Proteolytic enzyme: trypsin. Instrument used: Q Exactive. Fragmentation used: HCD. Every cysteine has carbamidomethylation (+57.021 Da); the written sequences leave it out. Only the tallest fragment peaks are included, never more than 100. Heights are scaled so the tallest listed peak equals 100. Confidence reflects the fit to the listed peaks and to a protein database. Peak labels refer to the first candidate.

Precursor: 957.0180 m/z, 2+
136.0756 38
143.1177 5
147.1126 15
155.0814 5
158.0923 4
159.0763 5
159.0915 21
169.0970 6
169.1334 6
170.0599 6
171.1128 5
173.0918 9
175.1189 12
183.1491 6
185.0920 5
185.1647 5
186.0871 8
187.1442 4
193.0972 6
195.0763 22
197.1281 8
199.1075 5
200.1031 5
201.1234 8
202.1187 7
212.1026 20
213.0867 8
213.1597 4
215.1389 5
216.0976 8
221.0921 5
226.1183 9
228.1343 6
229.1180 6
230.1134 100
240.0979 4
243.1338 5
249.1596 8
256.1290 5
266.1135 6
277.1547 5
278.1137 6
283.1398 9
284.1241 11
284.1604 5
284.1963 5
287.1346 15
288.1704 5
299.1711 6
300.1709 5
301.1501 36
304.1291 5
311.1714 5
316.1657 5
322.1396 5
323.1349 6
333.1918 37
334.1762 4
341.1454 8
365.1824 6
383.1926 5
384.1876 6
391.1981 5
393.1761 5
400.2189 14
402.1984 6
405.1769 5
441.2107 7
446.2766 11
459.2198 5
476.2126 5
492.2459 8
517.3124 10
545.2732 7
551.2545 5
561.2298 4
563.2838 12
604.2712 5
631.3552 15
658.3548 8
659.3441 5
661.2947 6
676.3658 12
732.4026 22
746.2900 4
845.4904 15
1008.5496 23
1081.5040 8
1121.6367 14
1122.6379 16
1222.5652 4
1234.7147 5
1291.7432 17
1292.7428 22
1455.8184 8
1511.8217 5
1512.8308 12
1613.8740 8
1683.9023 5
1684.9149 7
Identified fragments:
* 147.1126 = y1 +K
* 333.1918 = y2 +W
* 446.2766 = y3 +L
* 517.3124 = y4 +A
* 631.3552 = y5 +N
* 732.4026 = y6 +T
* 845.4904 = y7 +L
* 1008.5496 = y8 +Y
* 1121.6367 = y9 +L
* 1234.7147 = y10 +L
* 1291.7432 = y11 +G
* 1511.8217 = y13 +GY
* 1683.9023 = y15 +AT
* 230.1134 = b2 +TQ
* 301.1501 = b3 +A
* 402.1984 = b4 +T
* 459.2198 = b5 +G
* 316.1657 = y2-NH3
* 212.1026 = b2-H2O
* 213.0867 = b2-NH3
* 283.1398 = b3-H2O
* 284.1241 = b3-NH3
* 384.1876 = b4-H2O
* 441.2107 = b5-H2O
* 604.2712 = b6-H2O
* 661.2947 = b7-H2O
* 202.1187 = a2
* 143.1177 = int(GL-CO)
* 155.0814 = int(AT-H2O)
* 158.0923 = int(NA-CO)
* 159.0763 = int(TG)
* 171.1128 = int(GL)
* 173.0918 = int(AT)
* 186.0871 = int(NA)
* 187.1442 = int(LT-CO)
* 193.0972 = int(GY-CO)
* 197.1281 = int(LT-H2O)
* 200.1031 = int(QA)
* 215.1389 = int(LT)
* 216.0976 = int(TN)
* 221.0921 = int(GY)
* 249.1596 = int(LY-CO)
* 277.1547 = int(LY)
* 278.1137 = int(GYG)
* 284.1963 = int(GLL)
* 287.1346 = int(TNA)
* 299.1711 = int(NAL)
* 300.1709 = int(LW)
* 304.1291 = int(TGY-H2O)
* 322.1396 = int(TGY)
* 334.1762 = int(YGL)
* 391.1981 = int(GYGL)
* 393.1761 = int(ATGY)
* 400.2189 = int(LTNA)
* 492.2459 = int(YLTN)
* 136.0756 = imm Y
* 159.0915 = imm W
* 1122.6379 = y9+i
* 1292.7428 = y11+i
* 1684.9149 = y15+i
Call: TQATGYGLLYLTNALWK
Confidence in the match: 99%
Mods: none
Theoretical neutral mass: 1912.0094 Da
Precursor mass error: +6.3 ppm
Bond coverage: 15 of 16
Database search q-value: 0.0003
Order not fixed by the main ion series: T1-Q2